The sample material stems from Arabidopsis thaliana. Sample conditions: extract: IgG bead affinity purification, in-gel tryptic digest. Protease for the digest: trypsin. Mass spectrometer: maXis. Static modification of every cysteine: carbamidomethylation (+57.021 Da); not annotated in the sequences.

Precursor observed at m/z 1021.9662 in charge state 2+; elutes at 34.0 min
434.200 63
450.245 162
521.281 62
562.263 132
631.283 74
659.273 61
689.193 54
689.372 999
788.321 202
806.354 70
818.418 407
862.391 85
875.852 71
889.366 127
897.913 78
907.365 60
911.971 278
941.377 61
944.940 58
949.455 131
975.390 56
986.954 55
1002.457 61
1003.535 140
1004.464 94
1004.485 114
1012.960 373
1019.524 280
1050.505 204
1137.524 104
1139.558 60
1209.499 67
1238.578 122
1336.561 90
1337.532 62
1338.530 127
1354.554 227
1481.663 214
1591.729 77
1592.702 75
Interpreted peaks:
450.245: y3
521.281: y4
689.372: y6
818.418: y7
949.455: y8
1050.505: y9
1137.524: y10
1238.578: y11
1481.663: y13
862.391: y15 2+
897.913: y16 2+
434.200: b4
562.263: b5
1354.554: b12
1591.729: y14-H2O
1592.702: y14-NH3
659.273: b6-NH3
788.321: b7-NH3
889.366: b8-NH3
1336.561: b12-H2O
1337.532: b12-NH3
1012.960: p-H2O 2+
Ranking: {"FTANQNETSTMEPAAFQR": "very high, 99%"}
Elemental formula: C86H131N25O31S
Monoisotopic mass: 2041.9164 Da
Precursor error: +0.7 ppm
Matched intensity: 69%
Bond coverage: 12 of 17
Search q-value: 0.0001
Measured neutral mass: 2041.918 Da